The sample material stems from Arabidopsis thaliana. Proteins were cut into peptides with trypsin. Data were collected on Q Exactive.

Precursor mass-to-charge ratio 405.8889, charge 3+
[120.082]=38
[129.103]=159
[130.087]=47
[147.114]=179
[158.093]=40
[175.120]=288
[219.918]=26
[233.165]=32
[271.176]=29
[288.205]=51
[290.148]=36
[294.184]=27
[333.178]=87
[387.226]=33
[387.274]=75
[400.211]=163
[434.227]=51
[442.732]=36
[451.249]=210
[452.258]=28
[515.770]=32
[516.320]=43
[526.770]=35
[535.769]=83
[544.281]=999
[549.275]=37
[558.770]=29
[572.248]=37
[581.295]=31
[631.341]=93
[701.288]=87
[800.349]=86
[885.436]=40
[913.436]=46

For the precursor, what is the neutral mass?
1214.645 Da; that is (m/z − 1.00728) times 3.

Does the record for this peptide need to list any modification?
No, there is none to report.

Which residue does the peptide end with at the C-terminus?
R = arginine.

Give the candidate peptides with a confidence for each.
KGENRDEVLR (prob. 99%)

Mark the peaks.
m/z 544.281: y9(2+)
m/z 175.120: y1
m/z 451.249: y7(2+)
m/z 400.211: precursor-NH3(3+)
m/z 631.341: y5
m/z 535.769: y9-NH3(2+)
m/z 387.274: y3
m/z 288.205: y2
m/z 516.320: y4
m/z 158.093: y1-NH3
m/z 442.732: y7-NH3(2+)
m/z 515.770: y8(2+)
m/z 271.176: y2-NH3

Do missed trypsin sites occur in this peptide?
2: after K1 and R5.

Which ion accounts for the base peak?
m/z: 544.281 | Ion: y9(2+) | Description: the last 9 residues (GENRDEVLR), charge 2+